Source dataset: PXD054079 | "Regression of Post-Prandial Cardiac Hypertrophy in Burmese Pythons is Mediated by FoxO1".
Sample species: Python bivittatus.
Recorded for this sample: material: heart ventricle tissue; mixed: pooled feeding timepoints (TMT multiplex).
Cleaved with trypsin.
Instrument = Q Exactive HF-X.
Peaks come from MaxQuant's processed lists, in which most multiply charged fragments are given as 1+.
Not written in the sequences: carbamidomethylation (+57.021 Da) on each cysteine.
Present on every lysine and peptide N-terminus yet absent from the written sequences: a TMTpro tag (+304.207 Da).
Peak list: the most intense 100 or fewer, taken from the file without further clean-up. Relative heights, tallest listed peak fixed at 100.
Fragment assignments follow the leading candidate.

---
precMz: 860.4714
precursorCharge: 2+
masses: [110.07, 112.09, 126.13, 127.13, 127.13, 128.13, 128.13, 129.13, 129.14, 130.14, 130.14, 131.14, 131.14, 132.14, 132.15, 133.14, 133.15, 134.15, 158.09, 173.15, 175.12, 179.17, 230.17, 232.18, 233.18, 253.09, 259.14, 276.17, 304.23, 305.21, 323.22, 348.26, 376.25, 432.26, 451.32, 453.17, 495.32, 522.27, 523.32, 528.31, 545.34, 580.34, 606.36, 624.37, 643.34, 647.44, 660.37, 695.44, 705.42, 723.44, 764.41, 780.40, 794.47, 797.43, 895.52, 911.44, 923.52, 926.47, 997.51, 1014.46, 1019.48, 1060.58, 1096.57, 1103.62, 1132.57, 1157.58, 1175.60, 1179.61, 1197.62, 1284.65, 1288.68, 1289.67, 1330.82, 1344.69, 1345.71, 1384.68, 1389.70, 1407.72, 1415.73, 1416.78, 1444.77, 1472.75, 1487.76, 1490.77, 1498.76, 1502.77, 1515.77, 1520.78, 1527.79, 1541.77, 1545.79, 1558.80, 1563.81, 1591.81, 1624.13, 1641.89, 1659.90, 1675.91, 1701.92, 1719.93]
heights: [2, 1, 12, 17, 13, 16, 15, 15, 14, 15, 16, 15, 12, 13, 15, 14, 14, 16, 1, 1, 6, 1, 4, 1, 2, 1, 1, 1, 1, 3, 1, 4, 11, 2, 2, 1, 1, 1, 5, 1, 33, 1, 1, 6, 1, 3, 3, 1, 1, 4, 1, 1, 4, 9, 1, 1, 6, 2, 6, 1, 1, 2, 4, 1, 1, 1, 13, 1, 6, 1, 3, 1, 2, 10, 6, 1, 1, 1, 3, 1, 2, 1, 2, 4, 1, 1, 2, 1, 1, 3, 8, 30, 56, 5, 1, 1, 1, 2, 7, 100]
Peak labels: 175.12: y1 +R, 276.17: y2 +T, 432.26: y4 +GV, 545.34: y5 +L, 660.37: y6 +D, 797.43: y7 +H, 926.47: y8 +E, 997.51: y9 +A, 1096.57: y10 +V, 1197.62: y11 +T, 1344.69: y12 +F, 376.25: b1 +A, 523.32: b2 +F, 624.37: b3 +T, 723.44: b4 +V, 794.47: b5 +A, 923.52: b6 +E, 1060.58: b7 +H, 1175.60: b8 +D, 1288.68: b9 +L, 1444.77: b11 +GV, 158.09: y1-NH3, 259.14: y2-NH3, 528.31: y5-NH3, 643.34: y6-NH3, 780.40: y7-NH3, 1179.61: y11-H2O, 606.36: b3-H2O, 705.42: b4-H2O, 1157.58: b8-H2O, 764.41: b12-H2O^2, 348.26: a1, 495.32: a2, 695.44: a4, 895.52: a6, 1416.78: a11, 1719.93: prec, 453.17: internal AEHD, 110.07: H immonium, 112.09: R-NH3 immonium, 305.21: intact tag, 126.13: reporter ion, 127.13: reporter ion, 127.13: reporter ion, 128.13: reporter ion, 128.13: reporter ion, 129.13: reporter ion, 129.14: reporter ion, 130.14: reporter ion, 130.14: reporter ion, 131.14: reporter ion, 131.14: reporter ion, 132.14: reporter ion, 132.15: reporter ion, 133.14: reporter ion, 133.15: reporter ion, 134.15: reporter ion, 1345.71: y12 13C
Peptide matches:
- AFTVAEHDLGVTR - 0.99
Modifications: only the fixed ones | Monoisotopic mass: 1718.9276 Da | Precursor mass error: +0.4 ppm | Cleavages seen: 11 of 12 | Organism: Python bivittatus